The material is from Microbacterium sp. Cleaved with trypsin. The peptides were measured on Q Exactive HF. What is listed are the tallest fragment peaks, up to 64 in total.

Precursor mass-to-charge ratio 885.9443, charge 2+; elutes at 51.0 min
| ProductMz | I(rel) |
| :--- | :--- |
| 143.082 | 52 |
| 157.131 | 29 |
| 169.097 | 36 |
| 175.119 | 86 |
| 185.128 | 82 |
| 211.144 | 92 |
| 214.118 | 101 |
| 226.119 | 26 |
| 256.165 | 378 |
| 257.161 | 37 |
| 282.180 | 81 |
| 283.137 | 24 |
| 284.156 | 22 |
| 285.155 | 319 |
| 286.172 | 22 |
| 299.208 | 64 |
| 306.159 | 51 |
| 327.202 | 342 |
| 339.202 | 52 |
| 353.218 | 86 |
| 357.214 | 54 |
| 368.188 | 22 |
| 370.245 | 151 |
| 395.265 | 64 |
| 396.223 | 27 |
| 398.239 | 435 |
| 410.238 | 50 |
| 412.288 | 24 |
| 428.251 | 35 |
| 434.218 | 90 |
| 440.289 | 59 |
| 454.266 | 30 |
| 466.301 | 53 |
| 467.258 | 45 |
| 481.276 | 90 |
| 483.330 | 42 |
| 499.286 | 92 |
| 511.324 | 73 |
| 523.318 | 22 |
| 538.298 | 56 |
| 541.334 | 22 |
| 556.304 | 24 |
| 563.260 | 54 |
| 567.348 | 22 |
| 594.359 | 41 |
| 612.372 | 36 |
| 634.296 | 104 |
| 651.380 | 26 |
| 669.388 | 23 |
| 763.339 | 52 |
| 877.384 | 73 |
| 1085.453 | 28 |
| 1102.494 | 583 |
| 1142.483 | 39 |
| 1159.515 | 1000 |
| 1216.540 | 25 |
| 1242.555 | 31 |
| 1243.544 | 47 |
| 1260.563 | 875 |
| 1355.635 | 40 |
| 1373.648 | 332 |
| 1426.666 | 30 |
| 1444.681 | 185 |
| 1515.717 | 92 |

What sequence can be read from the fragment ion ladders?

With a charge of 2+, the precursor at m/z 885.9443 amounts to 1769.874 Da as a neutral molecule.

From a start of water plus a proton (19.018), the y ions read from the C-terminal end:
y1 175.119: +156.101 = R
y2 306.159: +131.040 = M
y3 434.218: +128.059 = Q
y4 563.260: +129.042 = E
y5 634.296: +71.036 = A
y6 763.339: +129.043 = E
y7 877.384: +114.045 = N
y9 1102.494: +225.110 = a gap (could be P + Q, in either order)
y10 1159.515: +57.021 = G
y11 1260.563: +101.048 = T
y12 1373.648: +113.085 = L/I
y13 1444.681: +71.033 = A
y14 1515.717: +71.036 = A
Remainder from the last y ion to MH+: 255.16 = a gap (could be R + V, in either order)

Here is the b series, read from the N-terminus and starting from a proton (1.007):
b2 143.082: +142.075 = possibly A + A
b3 256.165: +113.083 = L/I
b4 327.202: +71.037 = A
b5 398.239: +71.037 = A
b6 511.324: +113.085 = L/I
b7 612.372: +101.048 = T
b8 669.388: +57.016 = G

Result: [142.075 Da]LAALTG[225.110 Da]NEAEQMR, incomplete where a mass is shown. Leu and Ile weigh the same, so both are written L.

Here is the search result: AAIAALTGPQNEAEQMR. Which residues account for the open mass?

- AA: calculated 142.074, observed 142.075
- PQ: calculated 225.111, observed 225.110
Whole peptide: calculated 1769.873 Da, measured 1769.874.

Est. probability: 99%
Explained peaks: 143.082 -> b2+; 175.119 -> y1+; 185.128 -> int(AI); 226.119 -> int(PQ); 256.165 -> b3+; 299.208 -> a4+; 306.159 -> y2+; 327.202 -> b4+; 357.214 -> int(AALT); 370.245 -> a5+; 398.239 -> b5+; 434.218 -> y3+; 483.330 -> a6+; 511.324 -> b6+; 563.260 -> y4+; 594.359 -> b7-H2O+; 612.372 -> b7+; 634.296 -> y5+; 651.380 -> b8-H2O+; 669.388 -> b8+; 763.339 -> y6+; 877.384 -> y7+; 1102.494 -> y9+; 1142.483 -> y10-NH3+; 1159.515 -> y10+; 1242.555 -> y11-H2O+; 1243.544 -> y11-NH3+; 1260.563 -> y11+; 1355.635 -> y12-H2O+; 1373.648 -> y12+; 1426.666 -> y13-H2O+; 1444.681 -> y13+; 1515.717 -> y14+